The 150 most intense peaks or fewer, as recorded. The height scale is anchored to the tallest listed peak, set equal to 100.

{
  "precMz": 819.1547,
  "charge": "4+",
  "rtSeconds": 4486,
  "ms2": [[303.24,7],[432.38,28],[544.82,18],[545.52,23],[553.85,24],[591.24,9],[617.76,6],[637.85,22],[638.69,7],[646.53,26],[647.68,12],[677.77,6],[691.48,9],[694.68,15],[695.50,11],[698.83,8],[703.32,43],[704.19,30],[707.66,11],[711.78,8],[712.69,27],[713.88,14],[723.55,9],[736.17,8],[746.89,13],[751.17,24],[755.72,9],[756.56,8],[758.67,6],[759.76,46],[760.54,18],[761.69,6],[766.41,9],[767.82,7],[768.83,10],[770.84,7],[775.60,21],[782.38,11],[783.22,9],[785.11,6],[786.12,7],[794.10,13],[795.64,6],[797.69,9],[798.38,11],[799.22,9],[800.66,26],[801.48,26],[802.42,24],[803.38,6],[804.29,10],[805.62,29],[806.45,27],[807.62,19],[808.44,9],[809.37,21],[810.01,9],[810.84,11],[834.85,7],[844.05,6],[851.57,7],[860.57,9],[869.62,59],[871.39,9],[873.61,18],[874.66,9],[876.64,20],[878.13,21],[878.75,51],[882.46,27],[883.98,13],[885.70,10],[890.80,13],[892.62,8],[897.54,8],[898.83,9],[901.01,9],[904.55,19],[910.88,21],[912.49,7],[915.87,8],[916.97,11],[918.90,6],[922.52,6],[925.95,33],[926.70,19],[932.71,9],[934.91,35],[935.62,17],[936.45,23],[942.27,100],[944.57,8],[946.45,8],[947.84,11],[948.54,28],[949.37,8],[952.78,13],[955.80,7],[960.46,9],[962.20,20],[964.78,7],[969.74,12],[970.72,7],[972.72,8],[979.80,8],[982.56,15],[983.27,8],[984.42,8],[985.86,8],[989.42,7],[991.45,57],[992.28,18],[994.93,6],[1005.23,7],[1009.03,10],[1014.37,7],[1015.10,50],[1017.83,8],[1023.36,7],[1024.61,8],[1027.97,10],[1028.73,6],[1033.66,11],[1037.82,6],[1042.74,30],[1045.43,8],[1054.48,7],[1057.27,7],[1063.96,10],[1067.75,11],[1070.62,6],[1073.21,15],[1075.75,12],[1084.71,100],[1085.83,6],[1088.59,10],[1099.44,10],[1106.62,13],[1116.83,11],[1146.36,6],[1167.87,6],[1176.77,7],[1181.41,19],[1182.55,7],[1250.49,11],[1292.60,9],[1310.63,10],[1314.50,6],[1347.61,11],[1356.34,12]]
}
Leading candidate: EADRVLDNESYLLNMPHGLPSFETIEAGR, probability 0.99
Modifications: none; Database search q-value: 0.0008; Precursor neutral mass: 3272.590 Da
Assignments: y3 (303.24) | y4 (432.38) | y5 (545.52) | y6 (646.53) | y7 (775.60) | y10 (1106.62) | y16^2 (878.75) | y19^2 (1073.21) | y20^2 (1116.83) | y21^2 (1181.41) | b9 (1042.74) | b11 (1292.60) | b12^2 (703.32) | b15^2 (882.46) | b19^2 (1084.71) | b21^2 (1176.77) | b22^2 (1250.49) | b27^3 (1015.10) | y16-H2O^2 (869.62) | b9-H2O (1024.61) | y17^2 or y25^3 (934.91) | y18^2 or b26^3 (991.45) | y6+i (647.68)

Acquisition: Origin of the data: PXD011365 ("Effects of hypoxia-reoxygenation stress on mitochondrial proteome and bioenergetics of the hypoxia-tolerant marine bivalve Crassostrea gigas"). The biological material was derived from Magallana gigas. Sample details: material: gill mitochondria. Digestion enzyme: trypsin. MS2 fragmentation method: CID. Fragment tolerance: 0.5 m/z.